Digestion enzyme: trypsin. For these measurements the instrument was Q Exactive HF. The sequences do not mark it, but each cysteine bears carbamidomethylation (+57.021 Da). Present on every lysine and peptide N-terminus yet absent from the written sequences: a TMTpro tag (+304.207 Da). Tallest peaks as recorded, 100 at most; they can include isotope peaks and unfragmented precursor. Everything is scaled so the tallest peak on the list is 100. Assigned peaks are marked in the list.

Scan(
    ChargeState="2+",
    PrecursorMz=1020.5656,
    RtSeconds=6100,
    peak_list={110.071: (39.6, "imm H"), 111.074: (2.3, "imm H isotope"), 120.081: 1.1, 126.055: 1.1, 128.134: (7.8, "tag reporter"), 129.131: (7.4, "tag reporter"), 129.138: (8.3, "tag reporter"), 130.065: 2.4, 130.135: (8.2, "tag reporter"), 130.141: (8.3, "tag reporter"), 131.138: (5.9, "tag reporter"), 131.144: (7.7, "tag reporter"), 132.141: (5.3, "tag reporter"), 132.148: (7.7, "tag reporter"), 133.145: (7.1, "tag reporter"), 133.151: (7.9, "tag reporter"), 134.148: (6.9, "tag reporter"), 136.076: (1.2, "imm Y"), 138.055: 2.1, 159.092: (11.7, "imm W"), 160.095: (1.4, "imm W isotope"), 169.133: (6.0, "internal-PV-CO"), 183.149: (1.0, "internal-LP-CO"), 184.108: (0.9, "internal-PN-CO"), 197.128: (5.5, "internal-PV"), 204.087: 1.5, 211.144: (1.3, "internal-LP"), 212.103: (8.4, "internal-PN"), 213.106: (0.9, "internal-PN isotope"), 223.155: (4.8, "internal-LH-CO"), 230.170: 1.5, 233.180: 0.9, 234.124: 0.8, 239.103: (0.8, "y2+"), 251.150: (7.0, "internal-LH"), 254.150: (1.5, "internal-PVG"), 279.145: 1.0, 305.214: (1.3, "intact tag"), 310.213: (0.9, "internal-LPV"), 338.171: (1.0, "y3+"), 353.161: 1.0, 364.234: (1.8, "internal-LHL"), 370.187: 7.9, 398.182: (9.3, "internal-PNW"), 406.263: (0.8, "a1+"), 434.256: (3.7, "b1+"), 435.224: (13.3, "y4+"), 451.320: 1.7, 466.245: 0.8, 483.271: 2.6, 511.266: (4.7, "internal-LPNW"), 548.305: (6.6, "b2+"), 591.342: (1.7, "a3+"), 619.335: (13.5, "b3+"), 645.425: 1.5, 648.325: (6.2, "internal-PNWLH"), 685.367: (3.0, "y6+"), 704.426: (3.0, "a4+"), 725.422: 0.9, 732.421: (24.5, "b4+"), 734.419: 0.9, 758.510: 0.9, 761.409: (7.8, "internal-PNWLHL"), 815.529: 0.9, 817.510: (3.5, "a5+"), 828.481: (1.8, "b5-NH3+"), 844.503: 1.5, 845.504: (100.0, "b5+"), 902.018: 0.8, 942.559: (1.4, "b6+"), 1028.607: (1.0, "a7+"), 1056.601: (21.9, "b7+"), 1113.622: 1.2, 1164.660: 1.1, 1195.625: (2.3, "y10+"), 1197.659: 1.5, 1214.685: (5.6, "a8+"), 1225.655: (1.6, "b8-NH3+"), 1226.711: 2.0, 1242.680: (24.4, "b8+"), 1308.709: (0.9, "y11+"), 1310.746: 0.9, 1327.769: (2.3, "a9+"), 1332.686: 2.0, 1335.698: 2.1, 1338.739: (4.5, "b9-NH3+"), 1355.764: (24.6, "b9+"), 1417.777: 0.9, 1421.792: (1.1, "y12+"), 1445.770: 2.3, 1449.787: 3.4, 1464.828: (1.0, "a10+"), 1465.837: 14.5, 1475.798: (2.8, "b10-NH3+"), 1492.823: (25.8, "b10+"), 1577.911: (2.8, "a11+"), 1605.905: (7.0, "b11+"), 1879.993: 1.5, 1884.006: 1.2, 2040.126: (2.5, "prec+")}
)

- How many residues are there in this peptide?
  15 residues.

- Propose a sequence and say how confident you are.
  ENALLPNWLHLPVGY
Match confidence: 99%
Not ruled out: none

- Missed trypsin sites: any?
  Zero.